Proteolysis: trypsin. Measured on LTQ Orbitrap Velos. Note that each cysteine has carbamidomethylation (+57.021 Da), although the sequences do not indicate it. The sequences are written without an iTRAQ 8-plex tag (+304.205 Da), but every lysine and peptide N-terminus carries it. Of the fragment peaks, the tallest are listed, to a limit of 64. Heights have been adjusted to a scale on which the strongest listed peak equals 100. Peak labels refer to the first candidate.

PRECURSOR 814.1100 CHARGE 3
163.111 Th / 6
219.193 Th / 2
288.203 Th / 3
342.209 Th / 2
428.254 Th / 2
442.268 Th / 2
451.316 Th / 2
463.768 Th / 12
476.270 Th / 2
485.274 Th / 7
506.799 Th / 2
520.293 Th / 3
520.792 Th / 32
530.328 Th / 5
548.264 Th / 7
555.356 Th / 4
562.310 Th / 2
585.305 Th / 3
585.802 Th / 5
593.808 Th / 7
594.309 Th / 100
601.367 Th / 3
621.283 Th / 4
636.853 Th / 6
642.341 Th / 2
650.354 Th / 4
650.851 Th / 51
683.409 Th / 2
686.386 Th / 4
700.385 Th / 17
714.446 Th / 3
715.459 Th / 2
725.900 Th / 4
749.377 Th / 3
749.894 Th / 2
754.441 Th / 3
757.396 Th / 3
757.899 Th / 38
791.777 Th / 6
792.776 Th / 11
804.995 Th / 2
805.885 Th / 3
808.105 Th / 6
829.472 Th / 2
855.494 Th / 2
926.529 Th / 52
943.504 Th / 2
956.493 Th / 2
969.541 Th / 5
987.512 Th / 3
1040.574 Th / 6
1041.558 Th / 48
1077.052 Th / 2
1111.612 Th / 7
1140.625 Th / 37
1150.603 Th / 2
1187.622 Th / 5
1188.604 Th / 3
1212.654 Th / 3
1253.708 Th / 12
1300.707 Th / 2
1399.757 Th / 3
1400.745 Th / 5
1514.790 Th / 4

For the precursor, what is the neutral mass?
Mass (neutral) 2439.308 Da, computed as (m/z − 1.00728) × 3.

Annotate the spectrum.
288.203 = y2, 530.328 = y4, 601.367 = y5, 714.446 = y6, 829.472 = y7, 926.529 = y8, 463.768 = y8^2, 1041.558 = y9, 1140.625 = y10, 1253.708 = y11, 1400.745 = y12, 442.268 = b1, 555.356 = b2, 683.409 = b3, 342.209 = b3^2, 754.441 = b4, 855.494 = b5, 428.254 = b5^2, 969.541 = b6, 485.274 = b6^2, 1040.574 = b7, 520.792 = b7^2, 1187.622 = b8, 594.309 = b8^2, 1300.707 = b9, 650.851 = b9^2, 1399.757 = b10, 700.385 = b10^2, 1514.790 = b11, 757.899 = b11^2, 1077.052 = b17^2, 562.310 = y10-NH3^2, 476.270 = b6-H2O^2, 585.305 = b8-H2O^2, 585.802 = b8-NH3^2, 642.341 = b9-NH3^2, 749.377 = b11-NH3^2, 792.776 = p-CH4SO^3, 808.105 = p-H2O^3

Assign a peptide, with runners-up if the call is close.
HLQATNAM(ox)IVDPDLALEIR 99%